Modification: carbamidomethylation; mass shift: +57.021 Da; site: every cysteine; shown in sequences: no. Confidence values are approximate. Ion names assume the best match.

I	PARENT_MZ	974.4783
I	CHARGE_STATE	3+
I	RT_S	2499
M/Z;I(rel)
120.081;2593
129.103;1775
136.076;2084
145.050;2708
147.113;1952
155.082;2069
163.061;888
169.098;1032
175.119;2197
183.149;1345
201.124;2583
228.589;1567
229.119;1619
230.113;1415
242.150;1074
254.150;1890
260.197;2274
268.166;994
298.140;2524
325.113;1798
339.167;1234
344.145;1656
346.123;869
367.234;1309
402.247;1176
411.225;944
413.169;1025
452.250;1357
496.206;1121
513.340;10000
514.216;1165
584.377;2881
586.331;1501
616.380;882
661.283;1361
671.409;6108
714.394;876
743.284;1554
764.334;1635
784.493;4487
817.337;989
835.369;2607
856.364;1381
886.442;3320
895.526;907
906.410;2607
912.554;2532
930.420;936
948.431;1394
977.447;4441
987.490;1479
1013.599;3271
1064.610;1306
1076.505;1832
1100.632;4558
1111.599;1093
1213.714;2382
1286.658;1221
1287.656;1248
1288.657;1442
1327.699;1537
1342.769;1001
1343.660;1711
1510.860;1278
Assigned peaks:
* 147.113 = y1 +K
* 260.197 = y2 +L
* 513.340 = y5 +PGV
* 584.377 = y6 +A
* 671.409 = y7 +S
* 784.493 = y8 +L
* 912.554 = y9 +Q
* 1013.599 = y10 +T
* 1100.632 = y11 +S
* 1213.714 = y12 +L
* 1342.769 = y13 +E
* 1510.860 = y15 +PA
* 229.119 = b2 +DL
* 344.145 = b3 +D
* 129.103 = y1-H2O
* 895.526 = y9-NH3
* 413.169 = b4-H2O
* 514.216 = b5-H2O
* 661.283 = b6-H2O
* 948.431 = b9-H2O
* 201.124 = a2
* 155.082 = internal PG
* 169.098 = internal PA
* 230.113 = internal TQ
* 242.150 = internal QL
* 254.150 = internal PGV
* 298.140 = internal PAE
* 367.234 = internal PGVL
* 411.225 = internal PAEL
* 120.081 = imm(F)
Peptide matches:
- DLDSTFSSLGASDDPAELSTQLSAPGVLK | confident
Modified residues: none
Precursor mass error: -2.0 ppm
Backbone bonds with an ion: 14 of 28
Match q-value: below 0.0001
Source protein: Ras-associating and dilute domain-containing protein (RADIL, Q96JH8)
Residues: 38-66
Taxon: Homo sapiens
Measured neutral mass: 2920.413 Da
Order not shown by the fragments: D1-L2, S4-D14, P15-A16, P25-V27

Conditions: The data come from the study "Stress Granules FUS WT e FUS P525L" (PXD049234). The sample derives from Homo sapiens. The study characterises the protein content of stress granules in a neural human cell model carrying wild-type FUS or the ALS-linked FUS P525L mutant. Stress granules induced by arsenite were immunoprecipitated through GFP-tagged G3BP1, with beads-only controls, in triplicate. Experimental condition: material: stress granule immunoprecipitate; genotype: FUS P525L; treatment: anti-GFP pull-down (GFP-G3BP1); stress: sodium arsenite 0.5 mM. The proteins underwent trypsin digestion. Precursors were fragmented using HCD; instrument: Orbitrap Exploris 480.